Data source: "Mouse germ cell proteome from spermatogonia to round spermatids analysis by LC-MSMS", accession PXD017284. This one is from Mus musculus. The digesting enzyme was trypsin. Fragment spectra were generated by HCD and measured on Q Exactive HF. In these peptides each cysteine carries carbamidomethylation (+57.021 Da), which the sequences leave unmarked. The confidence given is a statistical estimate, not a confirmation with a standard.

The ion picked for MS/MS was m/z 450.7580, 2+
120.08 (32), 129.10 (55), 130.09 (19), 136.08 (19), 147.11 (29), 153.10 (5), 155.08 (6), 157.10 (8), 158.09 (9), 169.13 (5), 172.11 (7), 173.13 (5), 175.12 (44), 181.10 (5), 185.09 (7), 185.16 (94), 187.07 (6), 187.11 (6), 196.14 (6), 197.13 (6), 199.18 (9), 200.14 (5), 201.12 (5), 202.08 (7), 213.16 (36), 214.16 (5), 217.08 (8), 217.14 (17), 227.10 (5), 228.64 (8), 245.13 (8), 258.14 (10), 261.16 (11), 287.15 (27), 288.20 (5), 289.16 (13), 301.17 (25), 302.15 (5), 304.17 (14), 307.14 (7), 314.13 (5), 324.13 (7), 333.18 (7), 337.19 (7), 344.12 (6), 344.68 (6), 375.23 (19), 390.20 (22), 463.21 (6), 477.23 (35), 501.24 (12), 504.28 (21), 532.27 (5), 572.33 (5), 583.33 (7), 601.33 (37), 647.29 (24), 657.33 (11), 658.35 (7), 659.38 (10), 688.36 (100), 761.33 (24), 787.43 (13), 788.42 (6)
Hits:
1. LVSPESIR, 99%
Mods: none | Formula: C39H69N11O13 | Theoretical neutral mass: 899.5076 Da | Cleavages seen: 7 of 7 | Protein: DNA polymerase subunit gamma-2 (Polg2, Q9QZM2) | Location: 121-128 | Organism: Mus musculus | Measured neutral mass: 899.501 Da | Residues the ladder does not order: none
Marked peaks:
175.12 → y1 +R
288.20 → y2 +I
375.23 → y3 +S
504.28 → y4 +E
601.33 → y5 +P
301.17 → y5++
688.36 → y6 +S
344.68 → y6++
787.43 → y7 +V
213.16 → b2 +LV
158.09 → y1-NH3
185.16 → a2
157.10 → int(SP-CO)
173.13 → int(SI-CO)
185.09 → int(SP)
187.11 → int(VS)
201.12 → int(SI)
217.08 → int(ES)
227.10 → int(PE)
314.13 → int(SPE)
Another precursor seems to contribute: FRPMDNLSGGEK, 3+, precursor 450.88. Ions: y1 147.11, b2 304.17, y3 333.18, y4 390.20, y5 477.23, b4 532.27, b5 647.29, b6 761.33